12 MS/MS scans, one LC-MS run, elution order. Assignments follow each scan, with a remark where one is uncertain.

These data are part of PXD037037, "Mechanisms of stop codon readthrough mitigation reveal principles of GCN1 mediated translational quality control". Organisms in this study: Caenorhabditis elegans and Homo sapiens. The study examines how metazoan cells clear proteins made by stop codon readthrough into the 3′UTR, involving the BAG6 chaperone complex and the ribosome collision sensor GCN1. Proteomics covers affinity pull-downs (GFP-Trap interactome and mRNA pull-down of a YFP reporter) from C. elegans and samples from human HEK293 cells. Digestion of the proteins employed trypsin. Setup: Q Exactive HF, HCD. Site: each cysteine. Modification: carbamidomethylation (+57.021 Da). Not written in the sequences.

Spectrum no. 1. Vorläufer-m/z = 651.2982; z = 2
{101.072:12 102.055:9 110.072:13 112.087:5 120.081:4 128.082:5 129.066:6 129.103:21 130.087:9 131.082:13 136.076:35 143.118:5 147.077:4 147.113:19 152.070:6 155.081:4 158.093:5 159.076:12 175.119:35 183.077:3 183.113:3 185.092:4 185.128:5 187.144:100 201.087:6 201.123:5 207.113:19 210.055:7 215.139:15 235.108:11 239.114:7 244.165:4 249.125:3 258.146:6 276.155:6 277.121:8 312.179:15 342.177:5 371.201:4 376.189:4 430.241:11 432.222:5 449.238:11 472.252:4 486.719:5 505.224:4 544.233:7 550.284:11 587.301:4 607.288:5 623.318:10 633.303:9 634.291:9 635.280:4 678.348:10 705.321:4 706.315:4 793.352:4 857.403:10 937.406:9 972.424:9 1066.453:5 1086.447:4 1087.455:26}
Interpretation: no peptide assigned

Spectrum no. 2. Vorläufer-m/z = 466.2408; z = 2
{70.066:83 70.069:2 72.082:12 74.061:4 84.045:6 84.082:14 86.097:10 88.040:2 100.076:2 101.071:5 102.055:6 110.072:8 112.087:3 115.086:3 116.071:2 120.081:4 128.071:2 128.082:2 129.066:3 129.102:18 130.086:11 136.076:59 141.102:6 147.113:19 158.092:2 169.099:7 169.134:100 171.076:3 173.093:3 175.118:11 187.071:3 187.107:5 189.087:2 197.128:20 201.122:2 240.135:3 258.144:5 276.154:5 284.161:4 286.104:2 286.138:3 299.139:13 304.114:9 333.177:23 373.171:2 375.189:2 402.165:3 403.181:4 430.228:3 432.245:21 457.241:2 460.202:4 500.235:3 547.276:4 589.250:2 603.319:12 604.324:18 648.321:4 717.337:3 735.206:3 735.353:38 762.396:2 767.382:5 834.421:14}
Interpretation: PVSTDVGEK
Probability correct: 99%
Close rivals: none in contention
Modifications: none; Residues whose order the peaks leave open: none
Peak annotations: 70.066 -> P immonium; 72.082 -> V immonium; 74.061 -> T immonium; 84.045 -> E-18 immonium; 84.082 -> K-17 immonium; 88.040 -> D immonium; 102.055 -> E immonium; 129.102 -> y1-18; 130.086 -> y1-17; 147.113 -> y1; 169.134 -> a2; 171.076 -> internal-ST-18; 187.071 -> internal-GE; 187.107 -> internal-VS; 189.087 -> internal-ST; 197.128 -> b2; 258.144 -> y2-18; 276.154 -> y2; 284.161 -> b3; 286.104 -> internal-STD-18; 286.138 -> internal-VGE; 304.114 -> internal-STD; 333.177 -> y3; 373.171 -> internal-TDVG; 403.181 -> internal-VSTD; 432.245 -> y4; 500.235 -> b5; 547.276 -> y5; 648.321 -> y6; 717.337 -> y7-18; 735.353 -> y7; 834.421 -> y8

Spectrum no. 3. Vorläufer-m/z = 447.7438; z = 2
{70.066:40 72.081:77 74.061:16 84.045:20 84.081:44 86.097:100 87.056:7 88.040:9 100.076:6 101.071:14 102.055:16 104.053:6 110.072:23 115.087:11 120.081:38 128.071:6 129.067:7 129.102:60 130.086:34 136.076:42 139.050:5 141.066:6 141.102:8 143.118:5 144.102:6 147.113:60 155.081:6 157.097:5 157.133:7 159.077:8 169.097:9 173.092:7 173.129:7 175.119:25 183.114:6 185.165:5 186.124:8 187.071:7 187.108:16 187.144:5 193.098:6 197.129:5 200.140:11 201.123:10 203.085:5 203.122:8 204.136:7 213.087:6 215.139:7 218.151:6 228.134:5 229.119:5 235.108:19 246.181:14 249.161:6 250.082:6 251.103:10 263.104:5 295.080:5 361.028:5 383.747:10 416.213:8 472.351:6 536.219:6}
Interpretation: M(+31.99)MQLIVK
Probability correct: 65%
Close rivals: MM(+31.99)QLIVK [25%]
Positional isomers that this scan does not fully resolve.
Peak annotations for the first candidate: 72.081 -> V immonium; 84.045 -> Q-17 immonium; 84.081 -> K-17 immonium; 86.097 -> L/I immonium; 101.071 -> Q immonium; 104.053 -> M immonium; 129.102 -> y1-18; 130.086 -> y1-17; 147.113 -> y1; 246.181 -> y2; 295.080 -> b2; 472.351 -> y4; 536.219 -> b4

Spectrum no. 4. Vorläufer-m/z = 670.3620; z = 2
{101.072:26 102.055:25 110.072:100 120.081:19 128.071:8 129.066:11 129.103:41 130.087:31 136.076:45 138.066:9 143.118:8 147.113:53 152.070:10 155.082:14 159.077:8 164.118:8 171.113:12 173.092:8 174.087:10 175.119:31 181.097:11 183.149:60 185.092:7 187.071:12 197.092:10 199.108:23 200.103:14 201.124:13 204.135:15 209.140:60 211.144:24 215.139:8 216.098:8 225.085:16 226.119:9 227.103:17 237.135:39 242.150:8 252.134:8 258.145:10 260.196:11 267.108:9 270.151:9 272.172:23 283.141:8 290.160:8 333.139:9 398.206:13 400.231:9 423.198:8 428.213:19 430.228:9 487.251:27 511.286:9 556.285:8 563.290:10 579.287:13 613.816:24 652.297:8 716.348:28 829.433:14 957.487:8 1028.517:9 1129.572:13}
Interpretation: LPTAQIH(+15.99)YQPR
Probability correct: 65%
Close rivals: something unlisted [35%]
Peak annotations: 101.072 -> Q immonium; 110.072 -> H immonium; 136.076 -> Y immonium; 175.119 -> y1; 183.149 -> a2; 211.144 -> b2; 272.172 -> y2; 398.206 -> internal-PTAQ; 400.231 -> y3; 511.286 -> b5; 556.285 -> y9-18^2; 563.290 -> y4; 613.816 -> y10^2; 716.348 -> y5; 829.433 -> y6; 957.487 -> y7; 1028.517 -> y8; 1129.572 -> y9

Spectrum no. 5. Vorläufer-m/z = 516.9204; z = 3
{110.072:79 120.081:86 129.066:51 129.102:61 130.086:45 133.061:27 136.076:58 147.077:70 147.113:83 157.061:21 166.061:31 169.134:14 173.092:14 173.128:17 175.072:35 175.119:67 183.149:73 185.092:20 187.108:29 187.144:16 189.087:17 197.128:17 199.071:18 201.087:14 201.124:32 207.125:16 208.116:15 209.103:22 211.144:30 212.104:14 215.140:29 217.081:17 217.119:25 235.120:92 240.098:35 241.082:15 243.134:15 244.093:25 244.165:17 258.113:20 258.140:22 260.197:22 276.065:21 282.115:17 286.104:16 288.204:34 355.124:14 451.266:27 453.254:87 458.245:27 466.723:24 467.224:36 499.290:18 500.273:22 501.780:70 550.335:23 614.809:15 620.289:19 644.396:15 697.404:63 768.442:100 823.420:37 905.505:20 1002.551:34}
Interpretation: SSEQDPHAFVYIR
Probability correct: 99%
Close rivals: none in contention
Modifications: none; Peptide ends: one end was not made by the enzyme; Residues whose order the peaks leave open: E3-D5
Peak annotations: 110.072 -> H immonium; 120.081 -> F immonium; 136.076 -> Y immonium; 147.077 -> a2; 157.061 -> b2-18; 175.072 -> b2; 175.119 -> y1; 189.087 -> internal-SE-28; 199.071 -> internal-SE-18; 207.125 -> internal-PH-28; 209.103 -> internal-HA; 217.081 -> internal-SE; 235.120 -> internal-PH; 244.093 -> internal-QD; 286.104 -> b3-18; 288.204 -> y2; 451.266 -> y3; 453.254 -> y7^2; 501.780 -> y8^2; 550.335 -> y4; 614.809 -> y10-17^2; 697.404 -> y5; 768.442 -> y6; 905.505 -> y7; 1002.551 -> y8

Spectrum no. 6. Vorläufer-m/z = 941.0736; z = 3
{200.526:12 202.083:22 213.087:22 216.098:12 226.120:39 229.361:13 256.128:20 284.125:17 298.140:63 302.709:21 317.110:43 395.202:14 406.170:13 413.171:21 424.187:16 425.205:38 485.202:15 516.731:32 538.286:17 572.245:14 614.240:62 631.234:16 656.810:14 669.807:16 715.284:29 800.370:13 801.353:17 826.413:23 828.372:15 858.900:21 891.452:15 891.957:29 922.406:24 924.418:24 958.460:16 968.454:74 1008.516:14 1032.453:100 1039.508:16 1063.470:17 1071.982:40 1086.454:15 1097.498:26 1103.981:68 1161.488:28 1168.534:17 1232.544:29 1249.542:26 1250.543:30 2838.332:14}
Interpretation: SNDPAEPQSESADLFAEPSSQHSSM(+15.99)R with an M+1 precursor
Probability correct: 70%
Close rivals: SNDPAEPQSESADLFAEP(+15.99)SSQHSSMR with an M+1 precursor [10%]; SNDPAEPQSESADLFAEPSSQH(+15.99)SSMR with an M+1 precursor [5%]
Positional isomers that this scan does not fully resolve.
Peak annotations for the first candidate: 202.083 -> b2; 284.125 -> internal-DPA; 298.140 -> internal-PAE; 317.110 -> b3; 485.202 -> b5; 516.731 -> y9^2; 572.245 -> y10-18^2; 614.240 -> b6; 968.454 -> y9-64; 1032.453 -> y9; 1097.498 -> y10-64; 1103.981 -> y20^2; 1161.488 -> y10; 1168.534 -> y11-64; 1232.544 -> y11

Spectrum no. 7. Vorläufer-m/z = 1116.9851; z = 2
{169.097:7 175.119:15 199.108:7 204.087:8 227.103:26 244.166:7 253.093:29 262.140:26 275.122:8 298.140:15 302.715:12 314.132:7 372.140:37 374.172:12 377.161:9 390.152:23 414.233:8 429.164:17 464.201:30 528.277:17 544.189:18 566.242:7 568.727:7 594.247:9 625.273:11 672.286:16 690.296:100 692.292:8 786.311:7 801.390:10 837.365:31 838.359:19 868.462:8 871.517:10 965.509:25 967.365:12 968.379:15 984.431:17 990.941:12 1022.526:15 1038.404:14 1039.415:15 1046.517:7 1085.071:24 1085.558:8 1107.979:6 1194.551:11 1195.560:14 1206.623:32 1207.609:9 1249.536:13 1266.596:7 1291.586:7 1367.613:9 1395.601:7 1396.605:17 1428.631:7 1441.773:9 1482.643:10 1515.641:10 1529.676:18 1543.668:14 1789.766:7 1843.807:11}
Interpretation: no confident match

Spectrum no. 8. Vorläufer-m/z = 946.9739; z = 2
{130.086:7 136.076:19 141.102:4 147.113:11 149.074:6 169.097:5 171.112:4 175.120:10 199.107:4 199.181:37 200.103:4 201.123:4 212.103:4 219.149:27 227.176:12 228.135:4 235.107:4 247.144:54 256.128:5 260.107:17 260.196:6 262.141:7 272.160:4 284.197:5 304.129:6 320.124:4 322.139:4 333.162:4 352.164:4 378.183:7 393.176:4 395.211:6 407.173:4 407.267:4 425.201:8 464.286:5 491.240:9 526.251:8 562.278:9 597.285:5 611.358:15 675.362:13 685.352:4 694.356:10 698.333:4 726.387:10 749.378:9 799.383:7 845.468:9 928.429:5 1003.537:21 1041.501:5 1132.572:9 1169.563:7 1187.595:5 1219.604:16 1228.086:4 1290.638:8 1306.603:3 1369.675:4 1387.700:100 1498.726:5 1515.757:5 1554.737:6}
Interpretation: QAFMLNPSQSVHEYLK with an M+1 precursor
Probability correct: 40%
Close rivals: HSSLRMSTTGFVPCRR with an M+1 precursor [5%]; something unlisted [55%]
The fragments do not clearly separate these candidates.
Peak annotations for the first candidate: 130.086 -> y1-17; 136.076 -> Y immonium; 147.113 -> y1; 200.103 -> b2; 260.196 -> y2; 1187.595 -> y10

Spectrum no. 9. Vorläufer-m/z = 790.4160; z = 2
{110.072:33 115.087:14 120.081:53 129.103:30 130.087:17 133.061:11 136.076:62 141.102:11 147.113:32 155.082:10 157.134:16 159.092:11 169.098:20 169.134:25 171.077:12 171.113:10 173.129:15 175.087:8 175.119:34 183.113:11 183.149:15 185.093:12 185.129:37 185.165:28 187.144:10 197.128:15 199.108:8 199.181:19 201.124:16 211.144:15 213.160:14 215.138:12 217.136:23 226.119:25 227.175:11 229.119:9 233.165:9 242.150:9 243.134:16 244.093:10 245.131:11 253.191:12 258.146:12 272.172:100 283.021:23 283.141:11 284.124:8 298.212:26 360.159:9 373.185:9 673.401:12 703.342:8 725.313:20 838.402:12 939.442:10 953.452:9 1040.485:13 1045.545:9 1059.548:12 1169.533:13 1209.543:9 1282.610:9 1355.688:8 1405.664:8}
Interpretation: LAILETTIGN(+0.98)YNEK
Probability correct: 55%
Close rivals: LAILETTIGNYN(+0.98)EK [40%]
Positional isomers that this scan does not fully resolve.
Peak annotations for the first candidate: 129.103 -> y1-18; 130.087 -> y1-17; 136.076 -> Y immonium; 147.113 -> y1; 157.134 -> a2; 185.129 -> b2; 258.146 -> y2-18; 298.212 -> b3; 725.313 -> y6; 838.402 -> y7; 939.442 -> y8; 1040.485 -> y9; 1169.533 -> y10; 1282.610 -> y11

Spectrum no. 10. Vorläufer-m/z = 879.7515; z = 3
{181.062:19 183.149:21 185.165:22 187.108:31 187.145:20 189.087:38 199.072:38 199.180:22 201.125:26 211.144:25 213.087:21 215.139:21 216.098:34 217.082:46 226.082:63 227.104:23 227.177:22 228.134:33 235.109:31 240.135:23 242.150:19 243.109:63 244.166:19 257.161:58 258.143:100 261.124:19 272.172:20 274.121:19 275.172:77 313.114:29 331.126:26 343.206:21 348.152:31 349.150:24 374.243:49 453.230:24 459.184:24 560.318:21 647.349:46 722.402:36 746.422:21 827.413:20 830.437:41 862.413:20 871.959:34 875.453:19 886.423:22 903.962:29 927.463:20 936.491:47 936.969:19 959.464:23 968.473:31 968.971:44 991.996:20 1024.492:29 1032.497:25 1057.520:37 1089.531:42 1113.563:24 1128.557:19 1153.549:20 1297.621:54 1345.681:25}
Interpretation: DTNQNQEM(+15.99)TDAIRDLEVSWVQK with an M+1 precursor
Probability correct: 99%
Close rivals: none in contention
Modifications: oxidation on M8; Residues whose order the peaks leave open: D1-T2, T9-D10, A11-L15, Q21-K22
Peak annotations: 189.087 -> a2; 199.072 -> b2-18; 217.082 -> b2; 257.161 -> y2-18; 258.143 -> y2-17; 275.172 -> y2; 313.114 -> b3-18; 331.126 -> b3; 374.243 -> y3; 459.184 -> b4; 560.318 -> y4; 647.349 -> y5; 722.402 -> y12^2; 746.422 -> y6; 830.437 -> y14^2; 871.959 -> y15-64^2; 875.453 -> y7; 903.962 -> y15^2; 959.464 -> y16-18^2; 968.473 -> y16^2; 968.971 -> y16^2+i; 1032.497 -> y17^2; 1089.531 -> y18^2; 1153.549 -> y19^2

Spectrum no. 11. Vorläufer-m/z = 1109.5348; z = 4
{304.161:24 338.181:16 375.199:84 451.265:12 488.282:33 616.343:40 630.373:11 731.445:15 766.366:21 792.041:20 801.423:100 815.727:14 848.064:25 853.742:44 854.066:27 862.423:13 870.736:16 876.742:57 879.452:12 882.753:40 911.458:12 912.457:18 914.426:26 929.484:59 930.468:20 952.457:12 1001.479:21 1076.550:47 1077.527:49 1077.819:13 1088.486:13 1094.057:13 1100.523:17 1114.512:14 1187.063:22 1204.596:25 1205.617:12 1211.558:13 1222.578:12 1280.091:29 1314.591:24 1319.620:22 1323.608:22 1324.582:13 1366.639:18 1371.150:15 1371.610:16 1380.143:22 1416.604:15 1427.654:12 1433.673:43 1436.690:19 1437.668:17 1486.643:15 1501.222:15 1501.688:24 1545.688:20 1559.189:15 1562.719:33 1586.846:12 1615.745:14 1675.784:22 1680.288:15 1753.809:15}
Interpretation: HSLLEADIVAHQDRVGEMNEQADSLLENDQFQGQQIAER with an M+1 precursor
Probability correct: 99%
Close rivals: none in contention
Modifications: none; Residues whose order the peaks leave open: H1-L3, E5-D7, V9-M18, N19-Q21, G33-Q34, E38-R39
Peak annotations: 304.161 -> y2; 338.181 -> b3; 375.199 -> y3; 451.265 -> b4; 488.282 -> y4; 616.343 -> y5; 766.366 -> b7; 801.423 -> y7; 853.742 -> b23^3; 879.452 -> b8; 882.753 -> b24^3; 911.458 -> y8-18; 912.457 -> y8-17; 929.484 -> y8; 1001.479 -> b18^2; 1076.550 -> y9; 1077.527 -> b29^3; 1114.512 -> b20-17^2; 1187.063 -> b21^2; 1204.596 -> y10; 1222.578 -> b22^2; 1280.091 -> b23^2; 1314.591 -> b24-18^2; 1319.620 -> y11; 1323.608 -> b24^2; 1366.639 -> y24-18^2; 1371.150 -> b25-18^2; 1380.143 -> b25^2; 1433.673 -> y12; 1436.690 -> b26^2; 1501.222 -> b27^2; 1545.688 -> y13-17; 1562.719 -> y13; 1615.745 -> b29^2; 1675.784 -> y14

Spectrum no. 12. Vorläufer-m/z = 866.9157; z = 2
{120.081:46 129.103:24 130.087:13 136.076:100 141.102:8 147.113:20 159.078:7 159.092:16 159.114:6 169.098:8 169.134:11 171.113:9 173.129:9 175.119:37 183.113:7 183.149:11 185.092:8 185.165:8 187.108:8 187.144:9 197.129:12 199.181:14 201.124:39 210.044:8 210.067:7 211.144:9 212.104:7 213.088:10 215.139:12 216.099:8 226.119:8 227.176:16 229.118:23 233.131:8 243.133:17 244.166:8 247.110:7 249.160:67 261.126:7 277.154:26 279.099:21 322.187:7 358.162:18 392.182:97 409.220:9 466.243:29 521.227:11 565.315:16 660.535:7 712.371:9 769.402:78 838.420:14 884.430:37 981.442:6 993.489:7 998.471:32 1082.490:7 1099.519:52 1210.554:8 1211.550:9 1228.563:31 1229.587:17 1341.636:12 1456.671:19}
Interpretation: LYDLETNN(+0.98)GFVGSFR
Probability correct: 99%
Close rivals: none in contention
Modifications: deamidation on N8; Residues whose order the peaks leave open: L1-Y2
Peak annotations: 120.081 -> F immonium; 136.076 -> Y immonium; 175.119 -> y1; 201.124 -> internal-DL-28; 215.139 -> internal-LE-28; 216.099 -> internal-TN; 229.118 -> internal-DL; 243.133 -> internal-LE; 249.160 -> a2; 277.154 -> b2; 279.099 -> internal-YD; 322.187 -> y2; 358.162 -> internal-DLE; 392.182 -> b3; 409.220 -> y3; 466.243 -> y4; 521.227 -> internal-YDLE; 565.315 -> y5; 712.371 -> y6; 769.402 -> y7; 884.430 -> y8; 981.442 -> y9-17; 998.471 -> y9; 1082.490 -> y10-17; 1099.519 -> y10; 1210.554 -> y11-18; 1211.550 -> y11-17; 1228.563 -> y11; 1341.636 -> y12; 1456.671 -> y13